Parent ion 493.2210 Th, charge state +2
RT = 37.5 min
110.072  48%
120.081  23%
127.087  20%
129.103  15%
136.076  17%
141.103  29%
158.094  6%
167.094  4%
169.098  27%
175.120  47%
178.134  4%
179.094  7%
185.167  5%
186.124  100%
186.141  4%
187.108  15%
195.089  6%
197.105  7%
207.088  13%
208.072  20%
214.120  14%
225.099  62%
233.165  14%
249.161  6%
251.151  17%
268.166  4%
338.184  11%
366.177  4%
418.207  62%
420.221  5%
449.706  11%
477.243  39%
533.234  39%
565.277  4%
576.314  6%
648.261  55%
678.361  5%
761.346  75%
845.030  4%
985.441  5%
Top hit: SHLDDNER - very strong, 99%
Modified residues: none; Formula: C38H60N14O17; Theoretical neutral mass: 984.4261 Da; Mass error: +1.4 ppm; Matched intensity: 54%; Backbone bonds with an ion: 6 of 7; Protein's organism: Homo sapiens; Observed mass: 984.427 Da; Residues the ladder does not order: N6-E7
Peak identities:
m/z 175.12: y(1)
m/z 418.21: y(3)
m/z 533.23: y(4)
m/z 648.26: y(5)
m/z 761.35: y(6)
m/z 449.71: y(7)++
m/z 225.10: b(2)
m/z 338.18: b(3)
m/z 158.09: y(1)-NH3
m/z 207.09: b(2)-H2O
m/z 197.11: a(2)
m/z 985.44: precursor
m/z 251.15: internal HL
m/z 366.18: internal HLD
m/z 110.07: H immonium

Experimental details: Organism: Homo sapiens. The fragmentation method was HCD.